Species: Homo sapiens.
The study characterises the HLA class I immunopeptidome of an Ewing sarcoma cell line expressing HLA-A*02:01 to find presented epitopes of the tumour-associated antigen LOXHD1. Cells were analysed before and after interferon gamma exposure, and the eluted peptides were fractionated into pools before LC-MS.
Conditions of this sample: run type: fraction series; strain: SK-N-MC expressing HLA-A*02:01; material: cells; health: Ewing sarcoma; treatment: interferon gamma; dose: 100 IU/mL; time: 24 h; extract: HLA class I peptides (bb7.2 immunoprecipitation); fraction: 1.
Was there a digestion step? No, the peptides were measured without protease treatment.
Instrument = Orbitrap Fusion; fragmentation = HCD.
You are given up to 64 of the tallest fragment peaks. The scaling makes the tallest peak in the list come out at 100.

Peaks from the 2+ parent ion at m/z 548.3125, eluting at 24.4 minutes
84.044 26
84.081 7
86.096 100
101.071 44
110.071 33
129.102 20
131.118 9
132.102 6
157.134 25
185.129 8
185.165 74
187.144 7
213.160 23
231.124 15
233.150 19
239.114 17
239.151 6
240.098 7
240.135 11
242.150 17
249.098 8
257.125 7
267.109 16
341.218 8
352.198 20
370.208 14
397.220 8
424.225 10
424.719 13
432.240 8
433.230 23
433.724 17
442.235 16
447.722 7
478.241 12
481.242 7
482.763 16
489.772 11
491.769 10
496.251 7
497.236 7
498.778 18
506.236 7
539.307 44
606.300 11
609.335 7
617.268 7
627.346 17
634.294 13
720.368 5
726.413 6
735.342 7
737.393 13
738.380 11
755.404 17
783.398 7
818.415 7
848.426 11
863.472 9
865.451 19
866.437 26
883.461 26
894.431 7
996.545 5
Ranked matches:
  VLQQKEHTI, 0.99
Chemical formula: C48H82N14O15; Monoisotopic mass: 1094.6084 Da; Intensity explained: 75%; Cleavages seen: 7 of 8; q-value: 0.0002; Protein match: Interferon-induced 35 kDa protein (IFI35, P80217); Position in protein: 94-102; Taxon: Homo sapiens; Measured neutral mass: 1094.610 Da
Fragment ions:
84.04 → immonium E-H2O
84.08 → immonium K-NH3
86.10 → immonium L/I
101.07 → immonium Q
110.07 → immonium H
132.10 → y(1)
185.17 → a(2)
213.16 → b(2)
233.15 → y(2)
239.11 → HT internal
242.15 → LQ internal
249.10 → EH-H2O internal
257.13 → QQ internal
267.11 → EH internal
341.22 → b(3)
352.20 → y(3)-H2O
370.21 → y(3)
432.24 → b(7)(2+)
433.23 → y(7)-H2O(2+)
433.72 → y(7)-NH3(2+)
442.24 → y(7)(2+)
481.24 → y(4)-H2O
482.76 → b(8)(2+)
489.77 → y(8)-H2O(2+)
496.25 → KEHT internal
498.78 → y(8)(2+)
539.31 → precursor-H2O(2+)
609.34 → y(5)-H2O
627.35 → y(5)
726.41 → b(6)
737.39 → y(6)-H2O
738.38 → y(6)-NH3
755.40 → y(6)
863.47 → b(7)
865.45 → y(7)-H2O
866.44 → y(7)-NH3
883.46 → y(7)
996.55 → y(8)